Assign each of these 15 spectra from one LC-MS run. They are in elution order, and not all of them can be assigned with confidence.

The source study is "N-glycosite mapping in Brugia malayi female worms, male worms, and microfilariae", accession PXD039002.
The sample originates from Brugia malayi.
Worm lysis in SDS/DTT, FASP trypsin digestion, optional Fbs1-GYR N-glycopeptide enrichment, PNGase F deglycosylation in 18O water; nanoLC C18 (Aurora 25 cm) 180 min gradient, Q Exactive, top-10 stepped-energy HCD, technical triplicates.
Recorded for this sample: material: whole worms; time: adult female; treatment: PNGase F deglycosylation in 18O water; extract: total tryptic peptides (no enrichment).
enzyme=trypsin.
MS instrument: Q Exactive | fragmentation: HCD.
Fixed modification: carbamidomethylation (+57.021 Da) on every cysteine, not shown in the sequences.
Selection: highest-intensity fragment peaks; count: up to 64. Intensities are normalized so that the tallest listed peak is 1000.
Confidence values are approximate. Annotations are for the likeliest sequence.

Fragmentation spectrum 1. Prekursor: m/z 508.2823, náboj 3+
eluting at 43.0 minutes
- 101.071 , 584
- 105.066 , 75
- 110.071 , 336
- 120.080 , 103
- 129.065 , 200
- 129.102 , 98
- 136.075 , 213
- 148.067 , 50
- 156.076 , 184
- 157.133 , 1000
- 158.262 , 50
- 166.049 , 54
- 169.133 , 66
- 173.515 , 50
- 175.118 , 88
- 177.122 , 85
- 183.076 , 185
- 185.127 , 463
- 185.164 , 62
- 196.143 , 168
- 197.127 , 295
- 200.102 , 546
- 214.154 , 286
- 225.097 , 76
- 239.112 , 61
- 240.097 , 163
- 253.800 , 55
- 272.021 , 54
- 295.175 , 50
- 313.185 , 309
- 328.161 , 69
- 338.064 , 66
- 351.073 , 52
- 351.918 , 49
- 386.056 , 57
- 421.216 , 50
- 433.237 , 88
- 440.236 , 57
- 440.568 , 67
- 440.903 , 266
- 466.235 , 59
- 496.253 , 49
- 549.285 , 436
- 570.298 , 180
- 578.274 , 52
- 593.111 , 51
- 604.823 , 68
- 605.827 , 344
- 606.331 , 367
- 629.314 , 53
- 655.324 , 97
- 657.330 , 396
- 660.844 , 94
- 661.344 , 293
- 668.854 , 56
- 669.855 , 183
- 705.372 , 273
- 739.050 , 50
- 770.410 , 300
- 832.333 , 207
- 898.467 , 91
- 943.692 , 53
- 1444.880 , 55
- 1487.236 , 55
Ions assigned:
m/z 157.133: a_2
m/z 101.071: Imm-Q
m/z 185.127: b_2
m/z 110.071: Imm-H
m/z 313.185: b_3
m/z 655.324: y_5
m/z 175.118: y_1
m/z 328.161: y_5 2+
m/z 604.823: y_10 2+
m/z 466.235: int QISH
m/z 668.854: y_11 2+
m/z 295.175: b_3-H2O
Sequence: LAQIAQQISHQQR isolated at M+2
Confidence in the match: doubtful, 20%
Other contenders: AQLTEIRKSSFSR, doubtful, 15%
Another sequence also explains some of the peaks.

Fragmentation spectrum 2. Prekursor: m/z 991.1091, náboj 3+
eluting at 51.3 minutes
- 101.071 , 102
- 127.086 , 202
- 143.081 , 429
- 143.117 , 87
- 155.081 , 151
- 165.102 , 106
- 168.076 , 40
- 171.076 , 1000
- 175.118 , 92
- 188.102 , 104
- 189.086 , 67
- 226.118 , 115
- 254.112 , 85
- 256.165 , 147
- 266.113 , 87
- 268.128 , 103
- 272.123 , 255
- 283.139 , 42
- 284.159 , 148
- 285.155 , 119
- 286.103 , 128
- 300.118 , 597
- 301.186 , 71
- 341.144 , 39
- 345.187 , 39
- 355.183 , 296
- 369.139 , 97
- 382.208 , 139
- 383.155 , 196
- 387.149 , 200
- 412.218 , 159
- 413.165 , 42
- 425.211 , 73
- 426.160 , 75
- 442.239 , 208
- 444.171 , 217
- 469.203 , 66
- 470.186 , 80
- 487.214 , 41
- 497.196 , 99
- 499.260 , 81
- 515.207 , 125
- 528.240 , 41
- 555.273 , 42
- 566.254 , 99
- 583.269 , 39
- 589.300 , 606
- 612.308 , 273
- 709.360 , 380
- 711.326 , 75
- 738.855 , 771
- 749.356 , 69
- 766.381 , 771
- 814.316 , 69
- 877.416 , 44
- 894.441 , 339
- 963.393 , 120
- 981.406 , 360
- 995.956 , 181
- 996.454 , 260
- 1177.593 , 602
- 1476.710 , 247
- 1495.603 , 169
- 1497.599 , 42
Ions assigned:
m/z 171.076: int GP[Oxidation]
m/z 766.381: y_8
m/z 738.855: y_15 2+
m/z 589.300: y_12 2+
m/z 1177.593: y_12
m/z 300.118: int P[Oxidation]GE
m/z 143.081: int GP[Oxidation]-CO
m/z 709.360: y_7
m/z 981.406: b_11
m/z 894.441: y_9
m/z 355.183: y_7 2+
m/z 612.308: y_6
m/z 996.454: y_21 2+ iso1
m/z 272.123: int P[Oxidation]GT
m/z 1476.710: y_15
m/z 444.171: int P[Oxidation]GTDG
m/z 442.239: y_4
m/z 127.086: a_2
m/z 387.149: int P[Oxidation]GTD
m/z 383.155: int P[Oxidation]PGD
m/z 995.956: y_21 2+
m/z 1495.603: b_17
m/z 412.218: int P[Oxidation]GIQ
m/z 155.081: b_2
m/z 284.159: int P[Oxidation]GI
m/z 515.207: int P[Oxidation]GTDGA
m/z 963.393: b_11-H2O
m/z 226.118: int PQ
m/z 268.128: int GP[Oxidation]P
m/z 101.071: Imm-Q
m/z 175.118: y_1
m/z 266.113: b_3-NH3
m/z 254.112: int P[Oxidation]GT-H2O
m/z 499.260: y_5
m/z 470.186: int P[Oxidation]GEP[Oxidation]G
m/z 425.211: y_4-NH3
m/z 749.356: y_8-NH3
m/z 877.416: y_9-NH3
m/z 283.139: b_3
m/z 413.165: int P[Oxidation]GEP[Oxidation]
m/z 341.144: int PGDA
m/z 345.187: y_3
m/z 583.269: int P[Oxidation]GEP[Oxidation]GI
Sequence: GPQGP[Oxidation]PGDAGMP[Oxidation]GTDGAP[Oxidation]GEP[Oxidation]GIQGPP[Oxidation]GPP[Oxidation]GR
Confidence in the match: doubtful, 25%
Other contenders: GPQGPP[Oxidation]GDAGMP[Oxidation]GTDGAP[Oxidation]GEP[Oxidation]GIQGPP[Oxidation]GP[Oxidation]PGR, doubtful, 10%
Localization is not certain.

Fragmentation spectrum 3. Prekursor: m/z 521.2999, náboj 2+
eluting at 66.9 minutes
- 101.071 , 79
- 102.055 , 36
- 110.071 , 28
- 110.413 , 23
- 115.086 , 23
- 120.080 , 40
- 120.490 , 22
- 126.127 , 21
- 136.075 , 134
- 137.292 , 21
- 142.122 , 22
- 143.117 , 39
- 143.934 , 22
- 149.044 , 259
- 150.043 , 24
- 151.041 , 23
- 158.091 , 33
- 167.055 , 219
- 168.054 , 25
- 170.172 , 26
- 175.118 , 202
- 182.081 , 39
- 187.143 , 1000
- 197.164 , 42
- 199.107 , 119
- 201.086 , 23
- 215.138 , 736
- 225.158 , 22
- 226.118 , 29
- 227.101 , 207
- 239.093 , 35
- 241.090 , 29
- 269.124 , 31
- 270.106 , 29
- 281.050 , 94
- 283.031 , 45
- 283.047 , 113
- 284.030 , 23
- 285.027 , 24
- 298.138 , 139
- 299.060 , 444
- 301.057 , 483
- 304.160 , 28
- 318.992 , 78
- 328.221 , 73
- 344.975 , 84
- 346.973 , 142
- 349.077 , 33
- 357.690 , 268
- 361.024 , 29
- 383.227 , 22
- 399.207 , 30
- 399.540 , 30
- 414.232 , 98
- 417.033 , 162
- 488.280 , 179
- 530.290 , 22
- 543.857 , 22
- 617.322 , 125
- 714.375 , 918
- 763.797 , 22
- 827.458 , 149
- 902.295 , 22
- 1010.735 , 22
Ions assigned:
m/z 187.143: a_2
m/z 714.375: y_6
m/z 215.138: b_2
m/z 357.690: y_6 2+
m/z 227.101: int PE
m/z 175.118: y_1
m/z 488.280: y_4
m/z 827.458: y_7
m/z 298.138: int PEA
m/z 617.322: y_5
m/z 199.107: int PE-CO
m/z 414.232: y_7 2+
m/z 328.221: b_3
m/z 102.055: Imm-E
m/z 158.091: y_1-NH3
m/z 304.160: y_2
m/z 201.086: int EA
Sequence: TLLPEALER
Confidence in the match: confident, 99%

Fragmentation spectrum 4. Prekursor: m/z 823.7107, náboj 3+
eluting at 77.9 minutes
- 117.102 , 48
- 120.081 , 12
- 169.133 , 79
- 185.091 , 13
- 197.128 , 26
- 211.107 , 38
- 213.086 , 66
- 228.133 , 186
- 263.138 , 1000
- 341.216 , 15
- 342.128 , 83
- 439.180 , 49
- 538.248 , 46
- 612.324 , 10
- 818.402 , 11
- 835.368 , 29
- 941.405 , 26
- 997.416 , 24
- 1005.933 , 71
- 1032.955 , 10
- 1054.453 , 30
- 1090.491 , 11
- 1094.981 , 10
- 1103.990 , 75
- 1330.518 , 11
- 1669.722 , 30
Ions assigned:
m/z 263.138: y_2
m/z 228.133: b_2
m/z 342.128: int PDE
m/z 169.133: int PV-CO
m/z 1103.990: b_20 2+
m/z 1005.933: b_18 2+
m/z 213.086: int PD
m/z 439.180: int PDEP
m/z 538.248: int PDEPV
m/z 211.107: b_2-NH3
m/z 1669.722: b_15
m/z 1054.453: b_19 2+
m/z 835.368: b_15 2+
m/z 941.405: b_17 2+
m/z 197.128: int PV
m/z 997.416: b_18-NH3 2+
m/z 341.216: b_3
m/z 185.091: int PD-CO
m/z 120.081: Imm-F
m/z 1094.981: b_20-H2O 2+
Sequence: VQIEGGDDQNRVDENPDEPVPF
Confidence in the match: fairly confident, 90%

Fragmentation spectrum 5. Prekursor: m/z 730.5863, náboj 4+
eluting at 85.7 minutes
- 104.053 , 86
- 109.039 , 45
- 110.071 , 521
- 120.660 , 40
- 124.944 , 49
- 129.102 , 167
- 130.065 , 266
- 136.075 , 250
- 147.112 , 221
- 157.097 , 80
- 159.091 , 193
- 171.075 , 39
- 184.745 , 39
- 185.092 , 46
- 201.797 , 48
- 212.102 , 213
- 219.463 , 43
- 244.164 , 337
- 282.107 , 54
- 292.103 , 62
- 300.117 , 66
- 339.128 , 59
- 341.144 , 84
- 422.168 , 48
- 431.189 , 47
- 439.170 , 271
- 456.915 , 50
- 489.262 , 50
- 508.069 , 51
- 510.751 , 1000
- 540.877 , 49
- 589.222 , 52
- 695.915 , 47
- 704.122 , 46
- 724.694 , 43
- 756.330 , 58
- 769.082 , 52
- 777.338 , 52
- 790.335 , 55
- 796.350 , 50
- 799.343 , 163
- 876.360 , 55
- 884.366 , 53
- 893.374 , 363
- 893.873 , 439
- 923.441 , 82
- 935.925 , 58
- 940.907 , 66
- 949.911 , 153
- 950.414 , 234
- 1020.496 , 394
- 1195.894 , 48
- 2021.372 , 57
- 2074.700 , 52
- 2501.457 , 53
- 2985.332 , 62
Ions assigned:
m/z 510.751: y_10 2+
m/z 110.071: Imm-H
m/z 893.873: b_15 2+ iso1
m/z 1020.496: y_10
m/z 893.374: b_15 2+
m/z 244.164: y_2
m/z 439.170: b_3
m/z 136.075: Imm-Y
m/z 950.414: b_16 2+ iso1
m/z 147.112: y_1
m/z 212.102: int PN
m/z 159.091: Imm-W
m/z 129.102: y_1-H2O
m/z 799.343: b_13 2+
m/z 949.911: b_16 2+
m/z 104.053: Imm-M
m/z 341.144: int PNE
m/z 923.441: y_9
m/z 157.097: int PS-CO
m/z 300.117: int PSD
m/z 940.907: b_16-H2O 2+
m/z 790.335: b_13-H2O 2+
m/z 282.107: int PSD-H2O
m/z 884.366: b_15-H2O 2+
m/z 185.092: int PS
Sequence: DWHCGTKPNEWVSMGIPSDGSYGIPK isolated at M+1
Confidence in the match: fairly confident, 90%

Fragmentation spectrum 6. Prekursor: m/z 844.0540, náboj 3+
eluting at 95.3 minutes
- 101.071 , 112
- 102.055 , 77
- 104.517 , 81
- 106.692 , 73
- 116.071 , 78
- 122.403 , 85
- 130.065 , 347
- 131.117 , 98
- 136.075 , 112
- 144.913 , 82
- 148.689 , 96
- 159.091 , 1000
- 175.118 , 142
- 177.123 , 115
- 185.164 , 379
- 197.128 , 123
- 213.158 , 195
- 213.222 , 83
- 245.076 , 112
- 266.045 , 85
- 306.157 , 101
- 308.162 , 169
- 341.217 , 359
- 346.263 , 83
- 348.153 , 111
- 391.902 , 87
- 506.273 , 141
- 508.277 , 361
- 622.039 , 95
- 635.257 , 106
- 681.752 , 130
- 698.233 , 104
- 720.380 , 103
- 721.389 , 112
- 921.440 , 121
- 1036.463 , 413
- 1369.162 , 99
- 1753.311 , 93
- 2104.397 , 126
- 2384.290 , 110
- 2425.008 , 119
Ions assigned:
m/z 159.091: Imm-W
m/z 1036.463: y_9
m/z 185.164: a_2
m/z 341.217: b_3
m/z 213.158: b_2
m/z 175.118: y_1
m/z 506.273: y_4
m/z 921.440: y_8
m/z 245.076: int DE
m/z 101.071: Imm-Q
m/z 136.075: Imm-Y
m/z 306.157: y_2
m/z 102.055: Imm-E
Sequence: VLQLTTYDEDEWDSDNVTVMR isolated at M+1
Confidence in the match: fairly confident, 90%

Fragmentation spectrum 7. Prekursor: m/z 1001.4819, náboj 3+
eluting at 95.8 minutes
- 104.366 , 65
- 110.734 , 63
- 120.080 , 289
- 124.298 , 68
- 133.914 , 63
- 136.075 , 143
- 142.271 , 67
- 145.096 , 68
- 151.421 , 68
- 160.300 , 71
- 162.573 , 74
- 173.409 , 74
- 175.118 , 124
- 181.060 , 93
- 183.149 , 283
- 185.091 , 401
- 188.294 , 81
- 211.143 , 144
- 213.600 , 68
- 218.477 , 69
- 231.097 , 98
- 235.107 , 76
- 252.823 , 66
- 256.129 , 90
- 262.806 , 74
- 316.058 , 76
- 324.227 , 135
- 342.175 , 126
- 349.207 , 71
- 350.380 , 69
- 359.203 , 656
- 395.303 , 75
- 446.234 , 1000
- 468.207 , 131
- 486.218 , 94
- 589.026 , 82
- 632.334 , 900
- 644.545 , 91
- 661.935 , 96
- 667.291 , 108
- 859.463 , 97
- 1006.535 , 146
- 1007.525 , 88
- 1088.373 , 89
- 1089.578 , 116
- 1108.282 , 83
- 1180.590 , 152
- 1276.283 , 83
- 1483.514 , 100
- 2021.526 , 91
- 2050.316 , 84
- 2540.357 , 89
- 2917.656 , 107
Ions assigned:
m/z 446.234: y_4
m/z 632.334: y_6
m/z 359.203: y_3
m/z 185.091: int SP
m/z 120.080: Imm-F
m/z 183.149: int PI-CO
m/z 1180.590: y_11
m/z 1006.535: y_9
m/z 211.143: int PI
m/z 136.075: Imm-Y
m/z 324.227: int PIL
m/z 342.175: y_3-NH3
m/z 175.118: y_1
m/z 1089.578: b_10
m/z 667.291: b_6
m/z 231.097: int TE
m/z 859.463: y_8
m/z 486.218: b_5-H2O
m/z 256.129: b_3-H2O
m/z 235.107: int SF
m/z 145.096: a_2
Sequence: TATTEYPILVESGGDGTESSFNISVSPSR isolated at M+1
Confidence in the match: fairly confident, 90%

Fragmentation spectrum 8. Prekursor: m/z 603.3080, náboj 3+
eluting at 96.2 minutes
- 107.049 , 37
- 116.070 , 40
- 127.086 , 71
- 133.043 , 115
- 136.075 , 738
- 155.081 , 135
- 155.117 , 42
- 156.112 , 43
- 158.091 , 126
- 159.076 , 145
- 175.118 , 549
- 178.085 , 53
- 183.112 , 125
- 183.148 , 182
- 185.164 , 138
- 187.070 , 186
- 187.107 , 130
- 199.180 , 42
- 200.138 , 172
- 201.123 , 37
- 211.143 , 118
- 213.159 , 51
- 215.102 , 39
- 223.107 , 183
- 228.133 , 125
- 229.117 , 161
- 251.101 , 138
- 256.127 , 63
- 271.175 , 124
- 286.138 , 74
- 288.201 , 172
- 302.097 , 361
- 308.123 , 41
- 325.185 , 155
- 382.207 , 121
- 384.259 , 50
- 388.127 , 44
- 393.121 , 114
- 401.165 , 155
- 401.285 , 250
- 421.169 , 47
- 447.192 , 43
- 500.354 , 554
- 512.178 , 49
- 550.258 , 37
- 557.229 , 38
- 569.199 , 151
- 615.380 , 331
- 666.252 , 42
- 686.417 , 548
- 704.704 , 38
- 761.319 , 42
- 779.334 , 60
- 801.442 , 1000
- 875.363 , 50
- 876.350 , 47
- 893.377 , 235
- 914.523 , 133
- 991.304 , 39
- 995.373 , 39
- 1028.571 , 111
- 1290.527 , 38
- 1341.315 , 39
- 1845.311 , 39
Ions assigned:
m/z 801.442: y_7
m/z 136.075: Imm-Y
m/z 500.354: y_4
m/z 175.118: y_1
m/z 686.417: y_6
m/z 302.097: int DAD
m/z 615.380: y_5
m/z 401.285: y_3
m/z 893.377: b_8
m/z 187.070: int DA
m/z 223.107: a_2
m/z 183.148: int PL-CO
m/z 288.201: y_2
m/z 200.138: int LN-CO
m/z 229.117: int ID
m/z 325.185: int PLN
m/z 401.165: int DADV
m/z 569.199: b_5
m/z 159.076: int TG
m/z 185.164: int VI-CO
m/z 251.101: b_2
m/z 155.081: int GP
m/z 914.523: y_8
m/z 187.107: int DV-CO
m/z 158.091: y_1-NH3
m/z 228.133: int LN
m/z 271.175: y_2-NH3
m/z 382.207: int GPLN
m/z 211.143: int PL
m/z 133.043: Imm-C(cam)
m/z 393.121: b_3-H2O
m/z 1028.571: y_9
m/z 286.138: int ADV
m/z 127.086: int GP-CO
m/z 256.127: int TGP
m/z 779.334: b_7
m/z 213.159: int VI
m/z 384.259: y_3-NH3
m/z 875.363: b_8-H2O
m/z 512.178: b_4
m/z 876.350: b_8-NH3
m/z 761.319: b_7-H2O
m/z 666.252: b_6
m/z 215.102: int DV
m/z 1290.527: b_12-NH3
m/z 201.123: int ID-CO
Sequence: YSCTGPLNIDADVILR isolated at M+1
Confidence in the match: confident, 99%

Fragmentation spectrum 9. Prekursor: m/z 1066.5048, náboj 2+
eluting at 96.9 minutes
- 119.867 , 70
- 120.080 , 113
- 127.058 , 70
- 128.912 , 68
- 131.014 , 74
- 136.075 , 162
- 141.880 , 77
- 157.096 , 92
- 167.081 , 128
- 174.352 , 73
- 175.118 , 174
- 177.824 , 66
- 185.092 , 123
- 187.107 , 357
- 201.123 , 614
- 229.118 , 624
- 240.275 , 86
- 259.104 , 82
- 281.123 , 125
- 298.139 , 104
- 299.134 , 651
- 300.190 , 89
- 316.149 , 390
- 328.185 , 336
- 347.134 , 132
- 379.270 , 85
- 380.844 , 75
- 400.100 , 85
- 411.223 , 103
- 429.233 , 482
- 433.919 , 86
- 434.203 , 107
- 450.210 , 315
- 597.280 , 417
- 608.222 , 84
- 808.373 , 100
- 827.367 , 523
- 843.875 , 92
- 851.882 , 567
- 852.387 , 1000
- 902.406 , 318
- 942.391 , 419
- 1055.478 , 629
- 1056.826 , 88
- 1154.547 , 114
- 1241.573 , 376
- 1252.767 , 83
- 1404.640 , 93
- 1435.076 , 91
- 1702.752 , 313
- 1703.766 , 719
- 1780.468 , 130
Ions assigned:
m/z 852.387: y_15 2+ iso1
m/z 1703.766: y_15 iso1
m/z 299.134: int PSN
m/z 1055.478: y_9
m/z 229.118: b_2
m/z 201.123: a_2
m/z 851.882: y_15 2+
m/z 827.367: y_7
m/z 429.233: b_4
m/z 942.391: y_8
m/z 597.280: y_5
m/z 316.149: int DVT
m/z 1241.573: y_11
m/z 187.107: int SV
m/z 328.185: b_3
m/z 902.406: y_16 2+
m/z 450.210: y_4
m/z 1702.752: y_15
m/z 175.118: y_1
m/z 136.075: Imm-Y
m/z 167.081: int PS-H2O
m/z 281.123: int PSN-H2O
m/z 185.092: int PS
m/z 1154.547: y_10
m/z 120.080: Imm-F
m/z 298.139: int DVT-H2O
m/z 411.223: b_4-H2O
m/z 1404.640: y_12
m/z 157.096: int PS-CO
m/z 300.190: a_3
Sequence: IDVTPSNYSVLDTEFGSMR isolated at M+1
Confidence in the match: confident, 99%

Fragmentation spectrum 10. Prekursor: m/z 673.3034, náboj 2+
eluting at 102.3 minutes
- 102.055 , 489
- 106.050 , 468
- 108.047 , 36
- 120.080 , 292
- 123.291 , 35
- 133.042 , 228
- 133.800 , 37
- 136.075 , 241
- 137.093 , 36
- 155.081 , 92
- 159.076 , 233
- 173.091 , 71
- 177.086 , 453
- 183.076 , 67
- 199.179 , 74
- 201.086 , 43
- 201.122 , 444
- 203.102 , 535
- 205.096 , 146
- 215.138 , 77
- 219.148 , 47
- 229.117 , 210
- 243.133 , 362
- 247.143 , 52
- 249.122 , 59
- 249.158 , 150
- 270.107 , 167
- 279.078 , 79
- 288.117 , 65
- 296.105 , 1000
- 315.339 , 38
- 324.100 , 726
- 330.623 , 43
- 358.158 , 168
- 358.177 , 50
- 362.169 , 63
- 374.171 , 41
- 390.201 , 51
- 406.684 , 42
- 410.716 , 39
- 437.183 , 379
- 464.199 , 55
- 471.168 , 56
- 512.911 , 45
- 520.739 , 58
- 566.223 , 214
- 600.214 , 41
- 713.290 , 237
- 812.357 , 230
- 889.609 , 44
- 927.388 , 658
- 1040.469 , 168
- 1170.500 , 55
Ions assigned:
m/z 296.105: a_2
m/z 324.100: b_2
m/z 927.388: b_7
m/z 102.055: Imm-E
m/z 106.050: y_1
m/z 177.086: y_2
m/z 201.122: int DI-CO
m/z 437.183: b_3
m/z 243.133: int IE
m/z 120.080: Imm-F
m/z 136.075: Imm-Y
m/z 713.290: b_5
m/z 159.076: y_2-H2O
m/z 812.357: b_6
m/z 133.042: a_1
m/z 566.223: b_4
m/z 229.117: int DI
m/z 358.158: int DIE
m/z 1040.469: b_8
m/z 215.138: int IE-CO
m/z 173.091: int EA-CO
m/z 183.076: int EA-H2O
m/z 288.117: y_3-H2O
m/z 362.169: int FVD
m/z 247.143: int FV
m/z 390.201: int IEF
m/z 219.148: int FV-CO
m/z 201.086: int EA
Sequence: CYIEFVDIEAS
Confidence in the match: confident, 99%

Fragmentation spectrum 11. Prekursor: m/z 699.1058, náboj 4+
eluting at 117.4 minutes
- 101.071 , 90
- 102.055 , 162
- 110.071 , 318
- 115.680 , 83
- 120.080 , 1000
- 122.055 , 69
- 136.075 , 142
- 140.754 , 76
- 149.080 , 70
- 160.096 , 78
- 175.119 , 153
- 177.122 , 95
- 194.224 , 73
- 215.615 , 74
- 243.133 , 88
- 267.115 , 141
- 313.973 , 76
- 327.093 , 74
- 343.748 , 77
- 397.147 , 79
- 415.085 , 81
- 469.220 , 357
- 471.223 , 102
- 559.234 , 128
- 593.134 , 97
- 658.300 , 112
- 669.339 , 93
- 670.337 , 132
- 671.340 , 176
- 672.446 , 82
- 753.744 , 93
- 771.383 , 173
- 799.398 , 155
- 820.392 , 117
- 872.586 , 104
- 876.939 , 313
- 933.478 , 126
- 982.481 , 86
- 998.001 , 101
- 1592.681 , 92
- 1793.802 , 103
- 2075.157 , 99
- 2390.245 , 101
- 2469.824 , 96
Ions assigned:
m/z 120.080: Imm-F
m/z 469.220: y_3
m/z 110.071: Imm-H
m/z 876.939: b_16 2+
m/z 671.340: y_5 iso2
m/z 771.383: b_7
m/z 102.055: Imm-E
m/z 175.119: y_1
m/z 136.075: Imm-Y
m/z 670.337: y_5 iso1
m/z 559.234: b_5
m/z 933.478: b_17 2+
m/z 820.392: b_15 2+
m/z 658.300: b_6
m/z 998.001: b_18 2+
m/z 669.339: y_5
m/z 101.071: Imm-Q
m/z 243.133: int LE
Sequence: DKEADVLFLGDDHIALLEQSIMYR isolated at M+2
Confidence in the match: fairly confident, 90%

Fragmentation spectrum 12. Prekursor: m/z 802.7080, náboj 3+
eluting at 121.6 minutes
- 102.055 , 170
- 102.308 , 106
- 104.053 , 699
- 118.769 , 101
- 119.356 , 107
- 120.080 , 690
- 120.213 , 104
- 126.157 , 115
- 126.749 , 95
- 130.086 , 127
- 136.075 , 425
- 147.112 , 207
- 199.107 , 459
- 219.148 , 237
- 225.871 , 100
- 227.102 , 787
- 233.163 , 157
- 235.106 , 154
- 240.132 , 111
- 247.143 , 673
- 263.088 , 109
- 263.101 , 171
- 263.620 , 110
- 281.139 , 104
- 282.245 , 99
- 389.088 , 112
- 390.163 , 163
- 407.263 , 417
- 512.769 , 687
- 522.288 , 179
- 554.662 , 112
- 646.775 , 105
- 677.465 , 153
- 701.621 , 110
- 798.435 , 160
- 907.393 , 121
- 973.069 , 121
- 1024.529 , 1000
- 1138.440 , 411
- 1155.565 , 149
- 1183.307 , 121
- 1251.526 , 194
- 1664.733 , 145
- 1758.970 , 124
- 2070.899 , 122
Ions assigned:
m/z 1024.529: y_8
m/z 227.102: int PE
m/z 104.053: Imm-M
m/z 120.080: Imm-F
m/z 512.769: y_8 2+
m/z 247.143: b_2
m/z 199.107: int PE-CO
m/z 136.075: Imm-Y
m/z 407.263: y_3
m/z 1138.440: b_9
m/z 219.148: a_2
m/z 147.112: y_1
m/z 1251.526: b_10
m/z 522.288: y_4
m/z 263.101: int N[Deamidated]F
m/z 102.055: Imm-E
m/z 390.163: int PEY
m/z 798.435: y_6
m/z 235.106: int N[Deamidated]F-CO
m/z 1155.565: y_9
m/z 130.086: y_1-NH3
Sequence: VFIMENCDELMPEYLN[Deamidated]FIK
Confidence in the match: fairly confident, 90%

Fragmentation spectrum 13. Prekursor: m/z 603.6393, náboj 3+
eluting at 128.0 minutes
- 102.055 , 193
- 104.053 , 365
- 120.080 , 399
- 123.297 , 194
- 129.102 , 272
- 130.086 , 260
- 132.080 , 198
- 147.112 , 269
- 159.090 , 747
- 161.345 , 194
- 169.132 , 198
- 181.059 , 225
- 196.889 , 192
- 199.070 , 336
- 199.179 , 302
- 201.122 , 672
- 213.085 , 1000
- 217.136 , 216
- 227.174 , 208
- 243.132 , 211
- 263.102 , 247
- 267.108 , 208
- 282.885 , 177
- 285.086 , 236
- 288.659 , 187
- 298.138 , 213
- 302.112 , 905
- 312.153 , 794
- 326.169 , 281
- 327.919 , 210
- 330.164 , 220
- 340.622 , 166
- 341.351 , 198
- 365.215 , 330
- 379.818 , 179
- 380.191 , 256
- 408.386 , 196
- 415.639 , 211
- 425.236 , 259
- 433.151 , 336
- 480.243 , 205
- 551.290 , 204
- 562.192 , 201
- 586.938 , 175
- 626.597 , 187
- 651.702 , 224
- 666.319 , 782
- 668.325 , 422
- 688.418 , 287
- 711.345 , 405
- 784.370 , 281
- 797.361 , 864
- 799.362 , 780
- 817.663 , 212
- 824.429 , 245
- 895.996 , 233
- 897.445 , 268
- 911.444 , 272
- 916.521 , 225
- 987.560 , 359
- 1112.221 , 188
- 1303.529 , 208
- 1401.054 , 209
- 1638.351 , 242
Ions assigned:
m/z 797.361: y_6
m/z 312.153: b_3-H2O
m/z 666.319: y_5
m/z 159.090: Imm-W
m/z 201.122: y_2-NH3
m/z 120.080: Imm-F
m/z 104.053: Imm-M
m/z 433.151: int MWD
m/z 199.070: b_2-H2O
m/z 365.215: y_3
m/z 326.169: int PDI
m/z 784.370: b_7
m/z 129.102: y_1-H2O
m/z 147.112: y_1
m/z 897.445: b_8
m/z 130.086: y_1-NH3
m/z 425.236: b_4-H2O
m/z 330.164: b_3
m/z 480.243: y_4
m/z 102.055: a_1
Sequence: ESLIEPDILMWDFAK isolated at M+2
Confidence in the match: confident, 99%

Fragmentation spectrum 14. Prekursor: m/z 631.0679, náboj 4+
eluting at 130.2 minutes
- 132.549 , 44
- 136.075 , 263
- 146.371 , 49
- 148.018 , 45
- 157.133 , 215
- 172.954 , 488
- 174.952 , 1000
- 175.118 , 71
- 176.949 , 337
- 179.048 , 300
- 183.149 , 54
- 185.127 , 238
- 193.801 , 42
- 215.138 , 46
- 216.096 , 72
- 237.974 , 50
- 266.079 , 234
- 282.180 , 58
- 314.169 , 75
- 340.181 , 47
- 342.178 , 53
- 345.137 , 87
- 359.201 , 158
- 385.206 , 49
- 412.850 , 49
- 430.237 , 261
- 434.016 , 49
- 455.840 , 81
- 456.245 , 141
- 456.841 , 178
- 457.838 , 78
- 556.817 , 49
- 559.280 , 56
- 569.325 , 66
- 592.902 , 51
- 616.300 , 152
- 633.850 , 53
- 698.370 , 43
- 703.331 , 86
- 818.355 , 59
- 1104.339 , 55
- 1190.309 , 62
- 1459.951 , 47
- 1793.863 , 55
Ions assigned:
m/z 136.075: Imm-Y
m/z 430.237: y_4
m/z 185.127: b_2
m/z 157.133: a_2
m/z 359.201: y_3
m/z 616.300: y_6
m/z 456.245: b_5
m/z 345.137: int SQE
m/z 703.331: y_7
m/z 314.169: b_3
m/z 175.118: y_1
m/z 569.325: b_6
m/z 818.355: y_8
m/z 559.280: y_5
m/z 342.178: y_3-NH3
m/z 385.206: b_4
m/z 698.370: b_7
Sequence: ALEAAIEAISQEISLYDSGEAPSR isolated at M+1
Confidence in the match: confident, 99%

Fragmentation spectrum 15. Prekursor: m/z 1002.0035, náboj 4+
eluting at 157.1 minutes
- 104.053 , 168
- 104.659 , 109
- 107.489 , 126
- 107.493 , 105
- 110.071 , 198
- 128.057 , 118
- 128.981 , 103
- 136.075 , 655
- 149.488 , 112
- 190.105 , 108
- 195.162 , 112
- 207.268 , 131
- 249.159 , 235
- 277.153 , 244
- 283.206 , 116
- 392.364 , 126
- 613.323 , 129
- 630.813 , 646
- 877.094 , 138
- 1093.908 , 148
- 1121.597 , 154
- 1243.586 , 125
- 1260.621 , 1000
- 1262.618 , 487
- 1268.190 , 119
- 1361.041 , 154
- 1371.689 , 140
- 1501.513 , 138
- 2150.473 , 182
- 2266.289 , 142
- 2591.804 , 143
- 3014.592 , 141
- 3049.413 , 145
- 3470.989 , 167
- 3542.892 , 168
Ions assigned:
m/z 1260.621: y_11
m/z 136.075: Imm-Y
m/z 630.813: y_11 2+
m/z 277.153: b_2
m/z 249.159: a_2
m/z 110.071: Imm-H
m/z 104.053: Imm-M
m/z 1371.689: b_24 2+
m/z 1243.586: y_11-NH3
Sequence: YITSQDLSIAMEDIDQLHSLLNQIPTSAMENIIER isolated at M+3
Confidence in the match: tentative, 60%